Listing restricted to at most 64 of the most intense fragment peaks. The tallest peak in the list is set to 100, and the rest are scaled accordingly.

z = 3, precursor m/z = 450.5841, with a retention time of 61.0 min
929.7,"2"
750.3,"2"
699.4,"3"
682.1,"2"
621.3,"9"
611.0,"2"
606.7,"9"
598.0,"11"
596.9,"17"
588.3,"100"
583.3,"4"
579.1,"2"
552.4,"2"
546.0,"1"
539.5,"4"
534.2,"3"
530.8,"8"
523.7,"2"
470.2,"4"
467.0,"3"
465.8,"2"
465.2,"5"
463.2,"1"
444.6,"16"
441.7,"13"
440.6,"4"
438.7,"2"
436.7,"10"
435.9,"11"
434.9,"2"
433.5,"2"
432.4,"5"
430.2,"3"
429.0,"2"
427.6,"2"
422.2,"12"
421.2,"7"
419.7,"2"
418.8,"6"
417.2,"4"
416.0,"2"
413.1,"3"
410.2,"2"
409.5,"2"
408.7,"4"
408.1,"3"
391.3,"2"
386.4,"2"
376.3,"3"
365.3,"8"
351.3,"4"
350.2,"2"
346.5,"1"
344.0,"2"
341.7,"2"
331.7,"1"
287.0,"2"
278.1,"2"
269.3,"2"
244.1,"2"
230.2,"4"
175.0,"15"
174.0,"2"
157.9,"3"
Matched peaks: 175.0 y1 +R; 421.2 y3 +MD; 534.2 y4 +L; 621.3 y5 +S; 750.3 y6 +E; 432.4 y7++ +I; 365.3 b4++; 408.7 b5++ +S; 530.8 b7++ +LM; 588.3 b8++ +D; 470.2 b2-NH3; 583.3 b3-NH3; 444.6 p-H2O+++
Matches:
#1 (+229.16)-RTIESLMDR (very high)
Mods: a TMT 6/10/11-plex tag on the N-terminus
Calculated monoisotopic mass: 1348.7336 Da
Error: -2.3 ppm
Matched intensity: 49%
Bond coverage: 7 of 8
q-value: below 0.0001

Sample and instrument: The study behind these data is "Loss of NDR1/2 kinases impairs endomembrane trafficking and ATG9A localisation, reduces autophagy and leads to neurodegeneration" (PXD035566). Sampled organism(s): Mus musculus. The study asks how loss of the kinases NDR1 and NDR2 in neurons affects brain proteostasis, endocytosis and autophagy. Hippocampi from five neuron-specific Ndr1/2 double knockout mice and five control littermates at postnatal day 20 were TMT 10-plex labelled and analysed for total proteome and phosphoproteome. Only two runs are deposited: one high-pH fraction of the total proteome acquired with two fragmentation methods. Sample conditions: strain: C57BL/6J background; material: hippocampus; time: postnatal day 20; extract: total proteome (phospho-enrichment flow-through), high-pH reversed-phase fraction; tmt mix: 5 control and 5 Ndr1/2 double knockout hippocampi; fraction: high-pH fraction 4. Enzyme used for proteolysis: trypsin. Which instrument and fragmentation? Orbitrap Eclipse and CID. MS2 resolution: low (0.5 m/z tolerance).